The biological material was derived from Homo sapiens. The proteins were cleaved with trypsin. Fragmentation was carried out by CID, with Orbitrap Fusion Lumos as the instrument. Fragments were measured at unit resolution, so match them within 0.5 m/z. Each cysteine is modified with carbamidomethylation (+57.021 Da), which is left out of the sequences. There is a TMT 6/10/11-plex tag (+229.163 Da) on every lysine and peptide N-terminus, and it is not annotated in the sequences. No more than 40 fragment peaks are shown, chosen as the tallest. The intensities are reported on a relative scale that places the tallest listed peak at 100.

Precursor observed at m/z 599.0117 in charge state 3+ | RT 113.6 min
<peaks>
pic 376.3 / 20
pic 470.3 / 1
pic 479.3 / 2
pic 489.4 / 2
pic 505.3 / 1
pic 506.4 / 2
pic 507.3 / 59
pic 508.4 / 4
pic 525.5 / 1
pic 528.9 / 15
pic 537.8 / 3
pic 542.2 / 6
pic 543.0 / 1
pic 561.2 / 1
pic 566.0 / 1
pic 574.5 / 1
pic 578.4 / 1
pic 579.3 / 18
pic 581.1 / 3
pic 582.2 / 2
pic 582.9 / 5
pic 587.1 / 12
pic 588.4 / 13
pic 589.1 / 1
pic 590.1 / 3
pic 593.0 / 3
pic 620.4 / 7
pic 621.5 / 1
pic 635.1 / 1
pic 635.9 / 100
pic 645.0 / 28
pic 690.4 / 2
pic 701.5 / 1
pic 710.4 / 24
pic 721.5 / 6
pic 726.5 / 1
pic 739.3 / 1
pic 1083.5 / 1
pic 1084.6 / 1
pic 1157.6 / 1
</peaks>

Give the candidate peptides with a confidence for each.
{"AFQNPSTVTLMK": "99%"}

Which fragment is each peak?
  376.3 y1
  479.3 b7-H2O(2+)
  507.3 y2
  508.4 y2+i
  528.9 b8-H2O(2+)
  537.8 b8(2+)
  579.3 b9-H2O(2+)
  588.4 b9(2+)
  593.0 parent-H2O(3+)
  620.4 y3
  621.5 y3+i
  635.9 b10-H2O(2+)
  645.0 b10(2+)
  710.4 b11(2+)
  721.5 y4

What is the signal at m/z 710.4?
The ion b11(2+) gives the peak at m/z 710.4; it corresponds to the first 11 residues (AFQNPSTVTLM), charge 2+.